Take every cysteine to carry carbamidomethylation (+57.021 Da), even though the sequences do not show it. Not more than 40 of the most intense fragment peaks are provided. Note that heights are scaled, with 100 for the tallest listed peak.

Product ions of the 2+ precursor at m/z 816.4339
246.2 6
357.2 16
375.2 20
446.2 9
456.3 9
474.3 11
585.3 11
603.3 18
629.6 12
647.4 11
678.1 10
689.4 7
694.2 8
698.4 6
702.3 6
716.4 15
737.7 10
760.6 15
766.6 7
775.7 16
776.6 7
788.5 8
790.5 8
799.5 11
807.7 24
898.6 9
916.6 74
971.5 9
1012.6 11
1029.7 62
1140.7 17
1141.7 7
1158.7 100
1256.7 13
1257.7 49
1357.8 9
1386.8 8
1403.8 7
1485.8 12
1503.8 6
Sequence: TGSEVEIVGLRDTQK
Confidence: confident, 99%
Modifications: none
Formula: C68H118N20O26
Precursor mass error: +0.4 ppm
Bond coverage: 11 of 14
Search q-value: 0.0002
Order taken from the database: T1-G2, V8-G9, R11-D12
Fragment ions:
246.2 6 b(3)
357.2 16 b(4)-H2O
375.2 20 b(4)
446.2 9 a(5)
456.3 9 b(5)-H2O
474.3 11 b(5)
585.3 11 b(6)-H2O
603.3 18 b(6)
629.6 12 y(11)++
647.4 11 y(5)
678.1 10 ?
689.4 7 ?
694.2 8 y(12)++
698.4 6 b(7)-H2O
702.3 6 ?
716.4 15 b(7)
737.7 10 y(13)++
760.6 15 y(6)
766.6 7 ?
775.7 16 ?
776.6 7 ?
788.5 8 ?
790.5 8 ?
799.5 11 y(7)-H2O
807.7 24 precursor-H2O++
898.6 9 y(8)-H2O
916.6 74 y(8)
971.5 9 ?
1012.6 11 y(9)-NH3
1029.7 62 y(9)
1140.7 17 y(10)-H2O
1141.7 7 ?
1158.7 100 y(10)
1256.7 13 b(12)
1257.7 49 y(11)
1357.8 9 b(13)
1386.8 8 y(12)
1403.8 7 ?
1485.8 12 b(14)
1503.8 6 ?

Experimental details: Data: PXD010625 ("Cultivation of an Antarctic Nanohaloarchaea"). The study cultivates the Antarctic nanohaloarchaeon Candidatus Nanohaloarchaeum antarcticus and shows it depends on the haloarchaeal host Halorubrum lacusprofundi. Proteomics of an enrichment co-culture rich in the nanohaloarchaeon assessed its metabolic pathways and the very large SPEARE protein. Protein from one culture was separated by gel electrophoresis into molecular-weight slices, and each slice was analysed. Sample details: run type: fraction series; organism: Candidatus Nanohaloarchaeum antarcticus with Halorubrum lacusprofundi (enrichment co-culture); material: cells (whole cell protein extract); extract: SDS-PAGE gel slice, in-gel trypsin digest; fraction: gel slice 52-95 kDa. Digestion: trypsin. Measurements were performed with Orbitrap Fusion Lumos as the instrument. Low-resolution MS/MS; allow 0.5 m/z on fragment masses.